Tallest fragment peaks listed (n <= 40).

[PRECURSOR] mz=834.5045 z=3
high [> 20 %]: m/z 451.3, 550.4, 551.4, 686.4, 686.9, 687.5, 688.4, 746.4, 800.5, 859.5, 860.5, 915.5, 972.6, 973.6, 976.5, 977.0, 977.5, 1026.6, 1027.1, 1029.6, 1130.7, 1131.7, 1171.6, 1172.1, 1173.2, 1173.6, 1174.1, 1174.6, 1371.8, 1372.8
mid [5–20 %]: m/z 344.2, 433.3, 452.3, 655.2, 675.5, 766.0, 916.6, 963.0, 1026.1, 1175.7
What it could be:
  (tmtpro)-QIEALLGTPVFLDLHVK(tmtpro), confident
Formula: C105[13C]14H195N23[15N]4O30
Intensity explained: 61%
Bonds covered: 13 of 16
From protein: GTPase Era (era, A0A291Q827)
Position in protein: 287-303
Taxon: Streptomyces formicae
Peaks accounted for: 451.3 y1, 550.4 y2, 687.5 y3, 1130.7 b8, 977.0 b15^2, 1131.7 b8 M+1, 1371.8 y9, 746.4 b4, 972.6 b6, 688.4 y3 M+1, 859.5 b5, 1372.8 y9 M+1, 1029.6 b7, 686.4 y9^2, 800.5 y4, 551.4 y2 M+1, 915.5 y5, 1175.7 y7, 1026.1 b16^2, 675.5 b3, 452.3 y1 M+1, 344.2 y3^2, 433.3 b1

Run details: Source organism: Streptomyces formicae. Experimental condition: material: whole-cell biomass; medium: SFM agar; time: 5 days growth. Peptides were generated by digestion with trypsin. MS2 spectra: CID, acquired on Orbitrap Eclipse. Expect fragment mass errors of up to 0.5 m/z.